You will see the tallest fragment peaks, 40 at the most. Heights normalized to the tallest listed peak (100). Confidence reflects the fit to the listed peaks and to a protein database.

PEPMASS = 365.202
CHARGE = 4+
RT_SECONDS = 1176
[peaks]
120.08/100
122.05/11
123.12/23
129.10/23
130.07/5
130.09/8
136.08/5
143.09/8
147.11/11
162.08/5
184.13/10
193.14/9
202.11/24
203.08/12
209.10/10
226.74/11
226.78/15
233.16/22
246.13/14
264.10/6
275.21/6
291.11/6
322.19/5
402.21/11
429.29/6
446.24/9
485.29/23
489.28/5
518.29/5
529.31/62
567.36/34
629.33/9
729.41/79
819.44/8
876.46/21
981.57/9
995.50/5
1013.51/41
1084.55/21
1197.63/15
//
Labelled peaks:
120.08	imm. F
1013.51	y9
129.10	y1-H2O
233.16	a2
1084.55	y10
876.46	y8
1197.63	y11
147.11	y1
819.44	y7
130.09	y1-NH3
275.21	y2
995.50	y9-H2O
322.19	internal-LAH
518.29	y4
Peptide: IFLAHGPGFNEKK (confidence 99%)
Modified residues: none; Molecular formula: C69H104N18O17; Share of listed intensity explained: 41%; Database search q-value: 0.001; Source protein: BATXPDE1 (A0A1L8D6B7); Location: 433-445; Precursor neutral mass: 1456.779 Da; Order taken from the database: I1-F2, P7-F9, N10-E11

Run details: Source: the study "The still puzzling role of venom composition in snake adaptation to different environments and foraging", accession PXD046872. Proteins were proteolysed with trypsin. Measurements were performed with Orbitrap Exploris 480 as the instrument.